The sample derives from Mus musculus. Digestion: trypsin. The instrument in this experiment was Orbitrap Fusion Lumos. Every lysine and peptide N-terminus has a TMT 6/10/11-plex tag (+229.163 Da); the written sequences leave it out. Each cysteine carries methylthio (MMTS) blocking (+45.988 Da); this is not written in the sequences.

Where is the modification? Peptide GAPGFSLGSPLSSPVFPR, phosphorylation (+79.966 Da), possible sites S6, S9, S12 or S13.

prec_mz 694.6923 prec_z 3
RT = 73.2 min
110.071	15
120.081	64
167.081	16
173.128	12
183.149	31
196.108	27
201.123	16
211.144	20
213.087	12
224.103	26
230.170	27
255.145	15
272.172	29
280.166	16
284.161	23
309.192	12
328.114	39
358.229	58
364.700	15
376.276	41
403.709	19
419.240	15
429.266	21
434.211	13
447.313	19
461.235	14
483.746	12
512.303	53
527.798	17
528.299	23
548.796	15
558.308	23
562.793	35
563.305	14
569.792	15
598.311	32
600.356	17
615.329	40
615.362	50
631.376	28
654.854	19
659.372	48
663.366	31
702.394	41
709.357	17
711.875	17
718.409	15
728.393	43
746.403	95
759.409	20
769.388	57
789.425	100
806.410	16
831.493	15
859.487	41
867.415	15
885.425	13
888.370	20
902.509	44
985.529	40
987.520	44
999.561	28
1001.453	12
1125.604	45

Take b6 at 746.403 and b7 at 859.487: this evidence fits S9 and not S6. It is S9, and not S12, that fits y7 at 789.425, y8 at 902.509 and y9 at 999.561. A modification at S9 accounts for y6 at 702.394, y7 at 789.425 and y8 at 902.509, whereas one at S13 does not. The modification resides on S9; written in full, GAPGFSLGS[Phospho]PLSSPVFPR.

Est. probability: 0.99
Annotated peaks: immonium F = 120.081, int SL-CO = 173.128, int PL-CO = 183.149, int SL = 201.123, int PL = 211.144, intact tag = 230.170, y2-NH3 = 255.145, y2 = 272.172, int SPV = 284.161, b2 = 358.229, y3 = 419.240, b4 = 512.303, y11-H3PO4++ = 563.305, y5 = 615.362, a5 = 631.376, b5 = 659.372, y13-H3PO4++ = 663.366, y6 = 702.394, a6 = 718.409, b6-H2O = 728.393, b6 = 746.403, y7 = 789.425, a7 = 831.493, b7 = 859.487, y8 = 902.509, b9-H3PO4 = 985.529, y9 = 999.561, y11-H3PO4 = 1125.604